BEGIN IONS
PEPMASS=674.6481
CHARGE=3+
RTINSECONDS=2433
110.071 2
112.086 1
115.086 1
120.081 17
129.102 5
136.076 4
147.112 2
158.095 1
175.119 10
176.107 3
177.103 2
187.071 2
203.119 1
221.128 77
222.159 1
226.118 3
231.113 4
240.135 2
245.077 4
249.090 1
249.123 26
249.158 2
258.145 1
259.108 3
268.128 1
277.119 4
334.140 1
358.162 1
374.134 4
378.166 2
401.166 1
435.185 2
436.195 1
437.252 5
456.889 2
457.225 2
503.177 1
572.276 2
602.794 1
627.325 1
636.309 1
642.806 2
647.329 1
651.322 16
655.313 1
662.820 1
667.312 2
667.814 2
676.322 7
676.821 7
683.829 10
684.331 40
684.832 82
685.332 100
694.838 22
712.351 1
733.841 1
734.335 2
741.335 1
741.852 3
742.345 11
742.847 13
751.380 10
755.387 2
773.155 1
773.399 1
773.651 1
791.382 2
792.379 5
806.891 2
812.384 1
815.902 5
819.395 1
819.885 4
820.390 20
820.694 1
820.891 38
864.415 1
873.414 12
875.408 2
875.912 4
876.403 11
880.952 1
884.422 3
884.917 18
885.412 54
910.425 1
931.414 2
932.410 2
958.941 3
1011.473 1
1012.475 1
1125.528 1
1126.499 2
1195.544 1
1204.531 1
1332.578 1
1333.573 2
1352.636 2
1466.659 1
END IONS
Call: EFDELSPSAQRDACLNAR
Reliability: 0.90
Modified residues: none
Molecular formula: C83H132N26O31S
Share of listed intensity explained: 19%
Bond coverage: 8 of 17
Measured neutral mass: 2020.922 Da
Fragment ions: 112.086 is imm(R-NH3); 120.081 is imm(F); 158.095 is y1-NH3; 175.119 is y1; 249.123 is a2; 259.108 is b2-H2O; 277.119 is b2; 374.134 is b3-H2O; 503.177 is b4-H2O; 602.794 is y11^2+; 642.806 is y12-NH3^2+; 647.329 is y6; 651.322 is y12^2+; 694.838 is y13^2+; 751.380 is y14^2+; 806.891 is y15-H2O^2+; 815.902 is y15^2+; 864.415 is y16-H2O^2+; 873.414 is y16^2+; 1011.473 is p^2+

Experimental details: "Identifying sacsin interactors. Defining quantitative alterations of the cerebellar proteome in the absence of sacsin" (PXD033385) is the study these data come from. The study covers Homo sapiens and Mus musculus. Experimental condition: strain: C57BL/6; material: cerebellum; genotype: wild type; extract: whole tissue lysate (8 M urea); method: Orbitrap Exploris 480. Digest: trypsin. For these spectra the fragmentation method was HCD.